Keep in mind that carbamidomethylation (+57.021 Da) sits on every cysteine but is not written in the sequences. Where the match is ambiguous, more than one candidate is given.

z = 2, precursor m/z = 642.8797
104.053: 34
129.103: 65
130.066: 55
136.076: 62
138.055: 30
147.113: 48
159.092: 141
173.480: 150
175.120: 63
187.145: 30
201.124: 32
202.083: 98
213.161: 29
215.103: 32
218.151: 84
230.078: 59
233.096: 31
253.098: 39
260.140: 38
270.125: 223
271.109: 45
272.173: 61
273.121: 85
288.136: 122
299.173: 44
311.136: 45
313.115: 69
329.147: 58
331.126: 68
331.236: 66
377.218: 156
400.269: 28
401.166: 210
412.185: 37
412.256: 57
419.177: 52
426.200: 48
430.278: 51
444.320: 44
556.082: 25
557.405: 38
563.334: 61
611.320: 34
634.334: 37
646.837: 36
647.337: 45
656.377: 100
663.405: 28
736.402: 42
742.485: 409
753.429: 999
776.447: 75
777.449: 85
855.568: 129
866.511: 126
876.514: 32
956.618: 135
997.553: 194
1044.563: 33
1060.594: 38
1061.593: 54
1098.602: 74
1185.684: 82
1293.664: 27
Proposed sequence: VN(+0.98)NTIGQILLAK (98%)
Mods: deamidation on N2; Elemental formula: C57H101N15O18; Calculated mass: 1283.7449 Da; Precursor error: -0.0 ppm; Intensity explained: 27%; Protein: Tryptophan synthase beta chain (trpB-1, Q72FX8); Precursor neutral mass: 1283.745 Da; Order not shown by the fragments: G6-Q7
Identified fragments:
ion	m/z
y(1)-H2O	129.10
y(1)	147.11
y(2)-NH3	201.12
b(2)	215.10
y(2)	218.15
int. IGQ	299.17
b(3)-H2O	311.14
int. N(+0.98)NT-H2O	313.12
b(3)	329.15
int. N(+0.98)NT	331.13
y(3)	331.24
b(4)-H2O	412.19
int. IGQI	412.26
y(4)	444.32
y(5)	557.41
y(7)	742.49
y(8)	855.57
y(9)	956.62
y(11)	1185.68

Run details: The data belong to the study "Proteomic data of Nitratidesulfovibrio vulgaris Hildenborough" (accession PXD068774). Sample: Nitratidesulfovibrio vulgaris str. Hildenborough. Experimental condition: strain: Hildenborough DSM 644; material: whole cell pellet; treatment: no sulfamethoxazole; dose: 0 µM; medium: hydrogen, acetate, sulfate; time: day 31, late stationary phase; extract: tryptic digest of crude extract. Cleavage enzyme: trypsin. Fragment spectra were generated by HCD and measured on Orbitrap Fusion.